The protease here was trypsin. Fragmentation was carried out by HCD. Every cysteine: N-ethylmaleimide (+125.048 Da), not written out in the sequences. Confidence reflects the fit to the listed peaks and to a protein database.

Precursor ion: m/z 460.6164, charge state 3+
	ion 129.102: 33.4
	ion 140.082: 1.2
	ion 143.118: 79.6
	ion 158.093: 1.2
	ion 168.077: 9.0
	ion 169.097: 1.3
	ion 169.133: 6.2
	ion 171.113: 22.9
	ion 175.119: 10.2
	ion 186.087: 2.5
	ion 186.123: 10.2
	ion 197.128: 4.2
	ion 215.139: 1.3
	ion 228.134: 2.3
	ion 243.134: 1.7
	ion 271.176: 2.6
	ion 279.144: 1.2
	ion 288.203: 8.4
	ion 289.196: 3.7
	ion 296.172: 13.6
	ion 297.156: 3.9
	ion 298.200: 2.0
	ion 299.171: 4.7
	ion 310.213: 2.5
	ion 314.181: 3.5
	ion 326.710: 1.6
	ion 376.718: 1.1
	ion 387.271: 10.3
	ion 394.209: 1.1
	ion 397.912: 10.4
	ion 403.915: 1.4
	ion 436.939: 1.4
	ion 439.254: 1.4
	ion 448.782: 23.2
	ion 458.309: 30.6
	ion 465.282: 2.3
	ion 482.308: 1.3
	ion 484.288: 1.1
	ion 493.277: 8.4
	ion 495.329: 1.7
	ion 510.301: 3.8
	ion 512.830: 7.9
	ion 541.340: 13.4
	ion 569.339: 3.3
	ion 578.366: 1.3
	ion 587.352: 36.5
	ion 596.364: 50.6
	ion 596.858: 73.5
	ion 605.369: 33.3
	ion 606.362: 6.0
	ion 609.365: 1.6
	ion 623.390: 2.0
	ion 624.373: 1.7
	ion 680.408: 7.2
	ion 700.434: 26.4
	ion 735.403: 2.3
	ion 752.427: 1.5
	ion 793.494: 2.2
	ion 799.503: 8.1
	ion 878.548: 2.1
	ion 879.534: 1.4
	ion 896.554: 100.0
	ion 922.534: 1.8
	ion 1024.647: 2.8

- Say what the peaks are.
  175.119: y1, 288.203: y2, 387.271: y3, 458.309: y4, 587.352: y5, 700.434: y6, 799.503: y7, 896.554: y8, 448.782: y8++, 1024.647: y9, 512.830: y9++, 541.340: y10++, 605.369: y11++, 403.915: y11+++, 436.939: y12+++, 171.113: b2, 299.171: b3, 484.288: b5, 680.408: b7, 793.494: b8, 922.534: b9, 158.093: y1-NH3, 569.339: y5-H2O, 878.548: y8-H2O, 879.534: y8-NH3, 596.364: y11-H2O++, 596.858: y11-NH3++, 143.118: a2, 271.176: a3, 169.133: int(PV-CO), 186.087: int(QG), 186.123: int(GK), 197.128: int(PV), 215.139: int(LE-CO), 228.134: int(VQ), 243.134: int(LE), 310.213: int(PVL), 314.181: int(QGK), 439.254: int(PVLE)

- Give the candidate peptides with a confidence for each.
  AVQGKPVLEAVIR (confidence 0.99)